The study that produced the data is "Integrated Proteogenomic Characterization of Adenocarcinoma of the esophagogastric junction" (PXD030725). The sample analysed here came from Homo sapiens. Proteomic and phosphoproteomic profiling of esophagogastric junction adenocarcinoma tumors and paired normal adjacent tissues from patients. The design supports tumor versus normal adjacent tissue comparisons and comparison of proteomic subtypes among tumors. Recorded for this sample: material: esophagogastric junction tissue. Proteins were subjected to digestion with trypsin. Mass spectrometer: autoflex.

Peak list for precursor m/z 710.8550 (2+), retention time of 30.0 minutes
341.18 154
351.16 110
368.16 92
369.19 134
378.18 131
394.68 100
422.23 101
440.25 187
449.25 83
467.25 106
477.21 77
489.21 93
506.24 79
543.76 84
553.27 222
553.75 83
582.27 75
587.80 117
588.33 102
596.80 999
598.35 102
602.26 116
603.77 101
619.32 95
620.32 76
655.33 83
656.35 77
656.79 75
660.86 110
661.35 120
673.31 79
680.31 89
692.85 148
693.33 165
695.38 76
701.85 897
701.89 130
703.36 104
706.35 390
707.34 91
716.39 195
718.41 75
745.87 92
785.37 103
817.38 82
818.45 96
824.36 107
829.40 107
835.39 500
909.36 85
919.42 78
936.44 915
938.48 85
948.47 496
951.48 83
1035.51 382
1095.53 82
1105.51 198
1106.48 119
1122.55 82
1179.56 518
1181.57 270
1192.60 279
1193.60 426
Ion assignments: y3 at 378.18; y4 at 506.24; y5 at 619.32; y6 at 706.35; y7 at 835.39; y8 at 936.44; y9 at 1035.51; y10 at 1122.55; y11 at 1179.56; y4-NH3 at 489.21; y7-H2O at 817.38; y8-NH3 at 919.42; y10-NH3 at 1105.51; y10-NH3(2+) at 553.27; b5-H2O at 467.25; b8-NH3 at 785.37; parent-H2O(2+) at 701.85
Candidates, best first:
* QIGSVTESIQAC(cam)K (tentative)
* QIGSVTESLQAC(cam)K (tentative)
I/L variants: identical fragment masses.